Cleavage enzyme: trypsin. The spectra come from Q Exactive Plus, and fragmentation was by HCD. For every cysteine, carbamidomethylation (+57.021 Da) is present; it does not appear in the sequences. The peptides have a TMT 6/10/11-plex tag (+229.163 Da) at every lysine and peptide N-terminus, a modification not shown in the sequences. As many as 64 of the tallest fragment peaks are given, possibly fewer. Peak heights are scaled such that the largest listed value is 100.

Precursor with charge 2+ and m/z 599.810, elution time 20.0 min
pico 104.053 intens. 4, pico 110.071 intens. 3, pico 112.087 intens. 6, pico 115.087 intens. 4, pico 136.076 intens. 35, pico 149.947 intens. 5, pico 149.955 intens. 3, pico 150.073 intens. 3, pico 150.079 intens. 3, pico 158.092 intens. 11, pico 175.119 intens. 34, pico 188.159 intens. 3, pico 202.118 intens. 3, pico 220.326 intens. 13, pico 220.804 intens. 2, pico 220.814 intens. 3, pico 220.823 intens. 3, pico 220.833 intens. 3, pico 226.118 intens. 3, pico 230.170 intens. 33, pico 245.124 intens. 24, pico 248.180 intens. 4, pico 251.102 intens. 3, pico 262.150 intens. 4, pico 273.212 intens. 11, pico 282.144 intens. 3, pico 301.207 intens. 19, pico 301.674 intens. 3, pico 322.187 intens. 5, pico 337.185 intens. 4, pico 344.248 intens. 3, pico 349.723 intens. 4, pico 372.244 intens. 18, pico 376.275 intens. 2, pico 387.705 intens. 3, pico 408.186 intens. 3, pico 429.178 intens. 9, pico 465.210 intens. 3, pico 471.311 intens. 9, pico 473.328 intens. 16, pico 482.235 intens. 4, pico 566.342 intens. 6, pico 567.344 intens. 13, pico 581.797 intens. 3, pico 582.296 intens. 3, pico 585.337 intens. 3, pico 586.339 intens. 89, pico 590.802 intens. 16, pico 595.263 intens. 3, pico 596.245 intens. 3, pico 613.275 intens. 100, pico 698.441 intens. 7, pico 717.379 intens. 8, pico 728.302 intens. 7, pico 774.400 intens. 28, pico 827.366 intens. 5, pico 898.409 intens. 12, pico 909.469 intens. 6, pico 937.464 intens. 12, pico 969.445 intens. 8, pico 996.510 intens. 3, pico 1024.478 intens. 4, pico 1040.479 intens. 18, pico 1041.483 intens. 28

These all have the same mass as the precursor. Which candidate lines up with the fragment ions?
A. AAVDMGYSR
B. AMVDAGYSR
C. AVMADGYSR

A. b and y ions matched to peaks: 14 for A, 9 for B and 9 for C.

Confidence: almost certain, 99%
Peak annotations: 613.275 y5; 586.339 b4; 136.076 Imm-Y; 175.119 y1; 230.170 intact tag; 774.400 b6; 245.124 y2-NH3; 301.207 b1; 372.244 b2; 590.802 prec-H2O 2+; 937.464 b7; 898.409 y8; 158.092 y1-NH3; 273.212 a1; 471.311 b3; 717.379 b5; 728.302 y6; 112.087 Imm-R-NH3; 909.469 a7; 827.366 y7; 482.235 y4; 262.150 y2; 104.053 Imm-M; 408.186 y3-NH3; 251.102 internal-YS; 595.263 y5-H2O; 465.210 y4-NH3; 344.248 a2; 596.245 y5-NH3